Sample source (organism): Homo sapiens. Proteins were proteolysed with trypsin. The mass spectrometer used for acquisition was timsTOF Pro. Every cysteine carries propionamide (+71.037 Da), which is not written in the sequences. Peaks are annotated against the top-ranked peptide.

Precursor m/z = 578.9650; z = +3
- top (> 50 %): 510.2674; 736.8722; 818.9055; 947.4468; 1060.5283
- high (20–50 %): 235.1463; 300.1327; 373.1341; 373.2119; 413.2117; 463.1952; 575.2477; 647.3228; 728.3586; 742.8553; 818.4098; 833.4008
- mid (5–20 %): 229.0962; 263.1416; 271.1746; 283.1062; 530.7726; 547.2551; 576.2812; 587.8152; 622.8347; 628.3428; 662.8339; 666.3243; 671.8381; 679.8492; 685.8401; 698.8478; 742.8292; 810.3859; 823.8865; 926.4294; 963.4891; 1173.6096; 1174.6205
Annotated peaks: 947.45: y7, 736.87: y12^2+, 510.27: y4, 1060.53: y8, 818.91: y13^2+ isotope, 373.21: y3, 818.41: y13^2+, 463.20: internal YNNA, 833.40: y6, 647.32: y5, 728.36: y12-NH3^2+, 235.15: a2, 413.21: internal NNAL, 575.25: internal NWHH, 530.77: y8^2+, 1174.62: y9 isotope, 1173.61: y9, 679.85: y11^2+, 622.83: y10^2+, 263.14: b2
First choice: VYNNALINWHHPEK, very high
Modified residues: none
Calculated monoisotopic mass: 1733.8638 Da
Share of listed intensity explained: 70%
Cleavages seen: 11 of 13
From protein: E3 ubiquitin-protein ligase TRIM36 (TRIM36, Q9NQ86)
Position in protein: 429-442
Species: Homo sapiens